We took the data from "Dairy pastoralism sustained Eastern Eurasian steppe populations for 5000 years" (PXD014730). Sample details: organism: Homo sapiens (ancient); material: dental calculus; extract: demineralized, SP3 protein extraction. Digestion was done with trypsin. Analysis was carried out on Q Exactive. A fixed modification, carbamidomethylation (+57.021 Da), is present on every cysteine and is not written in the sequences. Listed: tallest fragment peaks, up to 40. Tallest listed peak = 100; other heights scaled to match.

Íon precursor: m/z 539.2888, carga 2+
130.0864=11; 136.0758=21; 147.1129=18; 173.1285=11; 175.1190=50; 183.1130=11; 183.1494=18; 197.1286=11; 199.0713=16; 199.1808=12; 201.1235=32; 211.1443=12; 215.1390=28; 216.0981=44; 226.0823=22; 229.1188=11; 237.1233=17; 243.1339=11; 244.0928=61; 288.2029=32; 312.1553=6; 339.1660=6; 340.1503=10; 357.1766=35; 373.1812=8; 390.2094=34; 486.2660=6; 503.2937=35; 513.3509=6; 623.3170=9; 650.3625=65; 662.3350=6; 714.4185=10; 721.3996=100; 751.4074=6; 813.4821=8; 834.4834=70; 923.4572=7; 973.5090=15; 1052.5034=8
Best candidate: NELAFLGSAR
How sure: 99%
PTMs: none | Chemical formula: C47H76N14O15 | Mass error: +1.5 ppm | Backbone bonds with an ion: 6 of 9 | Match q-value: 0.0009 | Measured neutral mass: 1076.563 Da | Order taken from the database: N1-E2, G7-A9
Fragment ions: y1 at 175.1190; int(EL-CO) at 215.1390; a2 at 216.0981; b2-H2O at 226.0823; int(EL) at 243.1339; b2 at 244.0928; b3-H2O at 339.1660; b3-NH3 at 340.1503; b3 at 357.1766; y4-NH3 at 373.1812; y4 at 390.2094; y5-NH3 at 486.2660; y5 at 503.2937; y6 at 650.3625; y7 at 721.3996; y8 at 834.4834